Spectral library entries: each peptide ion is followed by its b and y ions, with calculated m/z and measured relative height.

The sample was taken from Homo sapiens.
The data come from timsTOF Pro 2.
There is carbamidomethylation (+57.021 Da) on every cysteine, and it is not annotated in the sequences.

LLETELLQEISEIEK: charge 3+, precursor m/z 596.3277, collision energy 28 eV
1201.667 (63) "y10"
1088.583 (50) "y9"
1069.578 (63) "b9"
975.499 (30) "y8"
847.441 (48) "y7"
699.392 (70) "b6"
605.314 (59) "y5"
586.308 (53) "b5"
488.253 (100) "y8(2+)"

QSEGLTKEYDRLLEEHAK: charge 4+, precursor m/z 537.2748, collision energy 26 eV
995.563 (11) "y8"
901.476 (65) "y15(2+)"
873.431 (60) "b8"
839.462 (36) "y7"
816.423 (100) "y13(2+)"
765.899 (53) "y12(2+)"
726.378 (29) "y6"
710.857 (11) "b12(2+)"
701.852 (64) "y11(2+)"
654.315 (61) "b11(2+)"
637.330 (54) "y10(2+)"
555.799 (44) "y9(2+)"
484.251 (43) "y4"
355.209 (17) "y3"
216.098 (50) "b2"

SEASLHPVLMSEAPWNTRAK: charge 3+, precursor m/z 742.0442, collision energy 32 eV
1403.710 (4) "y12"
1352.651 (29) "b13"
1290.626 (10) "y11"
1281.614 (22) "b12"
1159.585 (23) "y10"
1152.572 (27) "b11"
1072.553 (32) "y9"
1065.540 (23) "b10"
1004.525 (39) "y18(2+)"
969.007 (17) "y17(2+)"
943.511 (44) "y8"
934.499 (20) "b9"
875.417 (14) "b16(2+)"
872.474 (100) "y7"
868.949 (50) "y15(2+)"
821.415 (36) "b8"
800.419 (44) "y14(2+)"
775.421 (29) "y6"
725.356 (45) "b14(2+)"
676.829 (35) "b13(2+)"
641.311 (46) "b12(2+)"
625.294 (36) "b6"
589.342 (34) "y5"
536.780 (57) "y9(2+)"
533.273 (39) "b10(2+)"
488.235 (26) "b5"
475.299 (35) "y4"
472.259 (56) "y8(2+)"
467.753 (68) "b9(2+)"
436.741 (75) "y7(2+)"
375.151 (33) "b4"
217.082 (53) "b2"